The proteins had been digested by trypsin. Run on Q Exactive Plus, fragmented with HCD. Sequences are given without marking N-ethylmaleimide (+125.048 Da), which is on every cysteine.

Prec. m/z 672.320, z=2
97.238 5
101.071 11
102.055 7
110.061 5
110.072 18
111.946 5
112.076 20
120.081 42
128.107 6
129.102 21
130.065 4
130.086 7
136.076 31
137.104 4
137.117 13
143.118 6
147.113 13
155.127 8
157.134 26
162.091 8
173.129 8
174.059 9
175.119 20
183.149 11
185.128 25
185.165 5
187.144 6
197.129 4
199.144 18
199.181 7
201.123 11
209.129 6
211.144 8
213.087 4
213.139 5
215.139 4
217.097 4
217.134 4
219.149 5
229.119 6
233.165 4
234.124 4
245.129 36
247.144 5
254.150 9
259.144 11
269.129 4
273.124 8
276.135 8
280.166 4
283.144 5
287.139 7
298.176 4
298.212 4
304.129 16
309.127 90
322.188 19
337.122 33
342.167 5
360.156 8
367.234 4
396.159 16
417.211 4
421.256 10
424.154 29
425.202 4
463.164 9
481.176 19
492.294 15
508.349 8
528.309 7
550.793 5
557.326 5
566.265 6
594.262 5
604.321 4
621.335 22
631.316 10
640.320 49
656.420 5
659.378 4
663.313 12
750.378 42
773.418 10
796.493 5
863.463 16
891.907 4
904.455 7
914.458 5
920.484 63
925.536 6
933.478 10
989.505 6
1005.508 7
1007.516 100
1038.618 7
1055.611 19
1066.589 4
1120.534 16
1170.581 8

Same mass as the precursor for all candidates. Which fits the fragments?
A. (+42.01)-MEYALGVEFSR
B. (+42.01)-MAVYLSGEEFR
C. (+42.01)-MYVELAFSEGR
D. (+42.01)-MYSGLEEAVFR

Choice D ((+42.01)-MYSGLEEAVFR).

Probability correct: 85%
Labelled peaks: {"175.12": "y1 +R", "322.19": "y2 +F", "421.26": "y3 +V", "492.29": "y4 +A", "621.34": "y5 +E", "750.38": "y6 +E", "863.46": "y7 +L", "920.48": "y8 +G", "1007.52": "y9 +S", "1170.58": "y10 +Y", "174.06": "b1 +(+42.01)-M", "337.12": "b2 +Y", "424.15": "b3 +S", "481.18": "b4 +G", "594.26": "b5 +L", "989.51": "y9-H2O", "463.16": "b4-H2O", "309.13": "a2", "396.16": "a3", "566.27": "a5", "663.31": "precursor-H2O²⁺", "219.15": "internal VF-CO", "247.14": "internal VF", "102.06": "immonium E", "120.08": "immonium F", "136.08": "immonium Y"}